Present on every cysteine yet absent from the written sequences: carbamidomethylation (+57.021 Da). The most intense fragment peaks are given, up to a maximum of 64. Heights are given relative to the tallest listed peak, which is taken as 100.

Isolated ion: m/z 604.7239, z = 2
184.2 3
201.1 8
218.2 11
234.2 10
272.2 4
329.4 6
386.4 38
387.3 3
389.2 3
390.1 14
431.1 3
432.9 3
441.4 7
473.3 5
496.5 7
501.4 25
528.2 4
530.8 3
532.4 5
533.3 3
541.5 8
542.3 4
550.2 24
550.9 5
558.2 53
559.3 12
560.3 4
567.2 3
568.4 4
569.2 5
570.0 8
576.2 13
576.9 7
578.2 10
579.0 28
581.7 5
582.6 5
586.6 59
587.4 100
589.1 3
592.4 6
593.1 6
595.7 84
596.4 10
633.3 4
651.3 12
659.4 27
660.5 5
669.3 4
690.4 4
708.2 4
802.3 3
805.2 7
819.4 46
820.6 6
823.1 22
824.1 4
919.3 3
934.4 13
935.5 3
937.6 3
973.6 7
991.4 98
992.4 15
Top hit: GCGDCTGN(deam)GGPR, probability 0.99
Theoretical neutral mass: 1207.4346 Da | Precursor mass error: -1.1 ppm | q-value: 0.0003
Assigned peaks:
b2	218.2
y2	272.2
y3	329.4
y4	386.4
y4 13C	387.3
b4	390.1
y5	501.4
b5	550.2
y6	558.2
y6 13C	559.3
y11^2	576.2
prec-H2O^2	595.7
b6-H2O	633.3
b6	651.3
y7	659.4
y7 13C	660.5
b7-H2O	690.4
b7	708.2
b8-H2O	805.2
y8	819.4
y8 13C	820.6
b8	823.1
b8 13C	824.1
b10-H2O	919.3
y9	934.4
y9 13C	935.5
y10	991.4
y10 13C	992.4

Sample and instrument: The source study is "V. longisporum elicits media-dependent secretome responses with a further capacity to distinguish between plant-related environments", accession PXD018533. The sample under study is from Verticillium longisporum. The proteins underwent trypsin digestion. MS/MS on LTQ Orbitrap Velos, fragmentation by CID. Fragment tolerance: 0.5 m/z.